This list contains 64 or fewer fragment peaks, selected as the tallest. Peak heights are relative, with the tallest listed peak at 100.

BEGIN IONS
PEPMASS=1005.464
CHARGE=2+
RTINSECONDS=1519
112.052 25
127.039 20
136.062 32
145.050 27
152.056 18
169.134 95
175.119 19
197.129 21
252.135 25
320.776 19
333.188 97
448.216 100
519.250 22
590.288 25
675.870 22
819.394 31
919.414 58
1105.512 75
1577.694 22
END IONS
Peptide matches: {"ATPVSSNTM(ox)GTQTQAAN(deam)GTR": 0.90}
Calculated mass: 2008.9120 Da; Bonds covered: 8 of 19; Source protein: Centrosomal protein of 162 kDa (Cep162, Q9W474); Location: 575-594; Species: Drosophila melanogaster; Measured neutral mass: 2008.913 Da
Peak labels: {"169.134": "PV-CO internal", "175.119": "y1+", "197.129": "PV internal", "252.135": "b3-H2O+", "333.188": "y3+", "448.216": "y4+", "519.250": "y5+", "590.288": "y6+", "819.394": "y8+", "919.414": "y18++", "1105.512": "y11+"}

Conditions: Sample source (organism): Drosophila melanogaster. The proteins underwent trypsin digestion. Spectra were acquired by HCD fragmentation; the instrument was Q Exactive.